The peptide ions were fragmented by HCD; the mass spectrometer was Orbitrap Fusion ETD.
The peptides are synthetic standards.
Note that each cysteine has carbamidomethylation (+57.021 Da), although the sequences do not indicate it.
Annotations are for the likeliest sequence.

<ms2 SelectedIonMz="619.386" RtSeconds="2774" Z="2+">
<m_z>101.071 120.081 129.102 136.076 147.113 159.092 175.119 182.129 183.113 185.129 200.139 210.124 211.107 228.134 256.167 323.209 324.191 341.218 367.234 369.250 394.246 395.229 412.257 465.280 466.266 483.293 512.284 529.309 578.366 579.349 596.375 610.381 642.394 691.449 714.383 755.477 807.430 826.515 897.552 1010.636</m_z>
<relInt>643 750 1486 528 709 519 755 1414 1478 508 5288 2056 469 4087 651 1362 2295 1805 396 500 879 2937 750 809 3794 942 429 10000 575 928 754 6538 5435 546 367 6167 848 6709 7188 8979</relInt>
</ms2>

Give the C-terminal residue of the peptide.
Arginine, written R.

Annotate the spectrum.
175.119 y1 +R
529.309 y5
642.394 y6 +L
755.477 y7 +L
826.515 y8 +A
897.552 y9 +A
1010.636 y10 +L
228.134 b2 +QV
341.218 b3 +L
412.257 b4 +A
483.293 b5 +A
596.375 b6 +L
512.284 y5-NH3
210.124 b2-H2O
211.107 b2-NH3
323.209 b3-H2O
324.191 b3-NH3
394.246 b4-H2O
395.229 b4-NH3
465.280 b5-H2O
466.266 b5-NH3
578.366 b6-H2O
579.349 b6-NH3
691.449 b7-H2O
101.071 a1
200.139 a2
610.381 precursor-H2O^2+
185.129 int. LA
256.167 int. LAA
369.250 int. LAAL

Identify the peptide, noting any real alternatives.
#1 QVLAALLPVTGR, probability 0.99

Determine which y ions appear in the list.
y1, y5, y6, y7, y8, y9 and y10.

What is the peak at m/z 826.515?
mz=826.515; ion=y8; description=the last 8 residues (ALLPVTGR), charge 1+